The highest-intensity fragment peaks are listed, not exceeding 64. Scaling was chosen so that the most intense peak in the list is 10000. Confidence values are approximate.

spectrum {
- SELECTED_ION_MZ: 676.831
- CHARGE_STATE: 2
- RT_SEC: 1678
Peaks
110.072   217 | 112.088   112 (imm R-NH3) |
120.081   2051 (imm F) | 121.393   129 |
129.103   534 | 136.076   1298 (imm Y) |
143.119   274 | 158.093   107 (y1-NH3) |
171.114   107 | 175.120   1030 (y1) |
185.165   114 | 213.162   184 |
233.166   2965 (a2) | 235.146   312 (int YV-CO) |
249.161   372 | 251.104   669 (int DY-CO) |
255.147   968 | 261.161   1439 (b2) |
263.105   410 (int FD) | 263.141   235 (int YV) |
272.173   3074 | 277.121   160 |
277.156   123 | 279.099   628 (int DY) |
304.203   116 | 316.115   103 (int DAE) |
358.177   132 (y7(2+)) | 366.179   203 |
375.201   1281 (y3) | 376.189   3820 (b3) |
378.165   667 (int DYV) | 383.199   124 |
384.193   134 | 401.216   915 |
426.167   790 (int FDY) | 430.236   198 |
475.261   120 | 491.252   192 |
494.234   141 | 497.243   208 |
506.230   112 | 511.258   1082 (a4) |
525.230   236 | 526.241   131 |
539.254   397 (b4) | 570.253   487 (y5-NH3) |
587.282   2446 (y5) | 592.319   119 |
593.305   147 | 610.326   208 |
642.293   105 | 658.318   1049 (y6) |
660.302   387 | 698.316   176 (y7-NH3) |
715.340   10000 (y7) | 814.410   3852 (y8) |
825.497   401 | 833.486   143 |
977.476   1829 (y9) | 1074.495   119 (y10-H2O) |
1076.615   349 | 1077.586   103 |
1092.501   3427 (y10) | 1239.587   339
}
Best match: LFDYVGAPDAER
Est. probability: 99%
Elemental formula: C61H89N15O20
Theoretical neutral mass: 1351.6408 Da
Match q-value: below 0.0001
From protein: Pyruvate:ferredoxin oxidoreductase (nifJ, A0A4P6HK05)
Position in protein: 260-271
Observed mass: 1351.647 Da

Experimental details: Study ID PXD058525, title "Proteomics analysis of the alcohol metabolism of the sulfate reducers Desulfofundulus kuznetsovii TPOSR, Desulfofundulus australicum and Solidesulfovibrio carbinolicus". Mid-exponential cells pelleted, sonicated, reduced (DTT), urea-denatured, acrylamide-alkylated, protein aggregation capture on magnetic beads, on-bead trypsin digestion, C8 cleanup; label-free nLC-MS/MS on Orbitrap Exploris 480. Experimental condition: material: cells; genotype: wild type; treatment: electron donor: methanol; dose: 20 mM; medium: sulfate basal medium with cobalt and vitamin B12; time: mid-exponential phase. The protein sample was treated with trypsin for digestion. The spectra come from Orbitrap Exploris 480, and fragmentation was by HCD.